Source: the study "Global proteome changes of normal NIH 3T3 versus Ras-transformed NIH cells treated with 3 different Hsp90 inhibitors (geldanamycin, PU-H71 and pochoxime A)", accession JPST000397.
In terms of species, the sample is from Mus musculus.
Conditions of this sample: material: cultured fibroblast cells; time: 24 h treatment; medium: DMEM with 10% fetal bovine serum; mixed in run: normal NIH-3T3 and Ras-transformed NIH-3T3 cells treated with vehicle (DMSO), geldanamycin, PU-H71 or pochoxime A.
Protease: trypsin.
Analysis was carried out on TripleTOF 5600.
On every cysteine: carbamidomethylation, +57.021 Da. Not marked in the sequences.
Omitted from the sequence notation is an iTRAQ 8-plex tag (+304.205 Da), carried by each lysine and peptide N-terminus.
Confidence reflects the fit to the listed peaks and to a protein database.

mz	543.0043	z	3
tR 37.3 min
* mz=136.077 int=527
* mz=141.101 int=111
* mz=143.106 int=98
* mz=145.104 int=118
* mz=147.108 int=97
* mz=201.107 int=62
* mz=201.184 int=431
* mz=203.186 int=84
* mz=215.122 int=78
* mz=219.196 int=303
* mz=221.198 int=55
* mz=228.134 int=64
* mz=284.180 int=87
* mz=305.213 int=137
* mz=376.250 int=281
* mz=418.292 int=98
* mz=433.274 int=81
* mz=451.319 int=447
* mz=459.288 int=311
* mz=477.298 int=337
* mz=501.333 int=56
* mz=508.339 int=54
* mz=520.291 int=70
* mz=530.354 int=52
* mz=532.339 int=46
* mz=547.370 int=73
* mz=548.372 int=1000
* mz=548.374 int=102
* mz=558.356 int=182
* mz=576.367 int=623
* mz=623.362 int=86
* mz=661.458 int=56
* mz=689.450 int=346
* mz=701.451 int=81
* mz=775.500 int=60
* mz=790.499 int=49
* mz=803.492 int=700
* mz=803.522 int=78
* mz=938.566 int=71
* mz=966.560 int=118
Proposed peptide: ATVLNYLPK (confident, 99%)
Monoisotopic mass: 1625.9966 Da
Backbone bonds with an ion: 8 of 8
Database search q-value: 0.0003
Organism: Bos taurus
Ions assigned:
| m/z | ion |
|---|---|
| 451.32 | y1 |
| 548.37 | y2 |
| 661.46 | y3 |
| 938.57 | y5 |
| 376.25 | b1 |
| 477.30 | b2 |
| 576.37 | b3 |
| 689.45 | b4 |
| 803.49 | b5 |
| 966.56 | b6 |
| 459.29 | b2-H2O |
| 558.36 | b3-H2O |
| 775.50 | a5 |
| 228.13 | internal-LN |
| 136.08 | Y immonium |
| 305.21 | whole tag |